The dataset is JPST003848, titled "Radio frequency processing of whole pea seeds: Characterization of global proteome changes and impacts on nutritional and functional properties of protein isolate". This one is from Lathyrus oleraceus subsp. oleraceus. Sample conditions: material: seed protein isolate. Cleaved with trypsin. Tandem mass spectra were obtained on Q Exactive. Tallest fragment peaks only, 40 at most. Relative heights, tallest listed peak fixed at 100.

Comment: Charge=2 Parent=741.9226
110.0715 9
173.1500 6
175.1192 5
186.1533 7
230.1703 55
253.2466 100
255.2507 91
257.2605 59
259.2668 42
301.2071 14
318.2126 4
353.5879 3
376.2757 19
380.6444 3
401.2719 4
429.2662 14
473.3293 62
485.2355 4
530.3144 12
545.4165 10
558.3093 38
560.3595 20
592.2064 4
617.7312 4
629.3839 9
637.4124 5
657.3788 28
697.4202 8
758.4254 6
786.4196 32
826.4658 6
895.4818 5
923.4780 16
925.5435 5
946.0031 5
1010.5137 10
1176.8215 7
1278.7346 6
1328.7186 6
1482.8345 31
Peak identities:
376.28: y1
473.33: y2
560.36: y3
697.42: y4
826.47: y5
301.21: b1
429.27: b2
558.31: b3
657.38: b4
786.42: b5
923.48: b6
1010.51: b7
401.27: a2
530.31: a3
629.38: a4
758.43: a5
895.48: a6
1482.83: precursor
110.07: imm. H
230.17: intact tag
Top candidate: [TMT6plex]-AQEVEHSPK[TMT6plex]
Chance of being right: 99%
Modified residues: a TMT 6/10/11-plex tag on the N-terminus and a TMT 6/10/11-plex tag on K9 | Monoisotopic mass: 1481.8244 Da | Error: +4.2 ppm | Backbone bonds with an ion: 8 of 8 | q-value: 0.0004 | Protein: Poly [ADP-ribose] polymerase (KIW84_074439, A0A9D4VTX5) | Taxon: Pisum sativum | Neutral mass: 1481.831 Da